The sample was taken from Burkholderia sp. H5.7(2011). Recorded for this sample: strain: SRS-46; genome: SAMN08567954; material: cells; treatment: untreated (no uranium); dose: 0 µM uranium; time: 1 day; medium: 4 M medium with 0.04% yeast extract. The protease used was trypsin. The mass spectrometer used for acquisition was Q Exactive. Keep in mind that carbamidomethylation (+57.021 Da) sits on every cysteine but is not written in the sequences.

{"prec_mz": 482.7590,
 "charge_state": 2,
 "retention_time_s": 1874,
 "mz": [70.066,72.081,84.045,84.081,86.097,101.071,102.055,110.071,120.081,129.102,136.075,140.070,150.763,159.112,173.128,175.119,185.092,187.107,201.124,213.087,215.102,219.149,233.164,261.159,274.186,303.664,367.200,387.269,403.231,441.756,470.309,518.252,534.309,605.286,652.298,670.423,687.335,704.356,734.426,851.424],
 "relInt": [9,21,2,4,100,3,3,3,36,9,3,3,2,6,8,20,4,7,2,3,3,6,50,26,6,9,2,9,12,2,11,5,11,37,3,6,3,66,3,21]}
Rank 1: IFVSDVER, probability 99%
PTMs: none
Elemental formula: C43H69N11O14
Calculated mass: 963.5025 Da
Backbone bonds with an ion: 6 of 7
Precursor neutral mass: 963.503 Da
Fragment ions: 72.081 is Imm-V; 84.045 is Imm-E-H2O; 86.097 is Imm-L/I; 102.055 is Imm-E; 120.081 is Imm-F; 159.112 is internal-VS-CO; 175.119 is y_1; 187.107 is internal-VS; 215.102 is internal-DV; 233.164 is a_2; 261.159 is b_2; 403.231 is y_3; 518.252 is y_4; 605.286 is y_5; 687.335 is y_6-NH3; 704.356 is y_6; 851.424 is y_7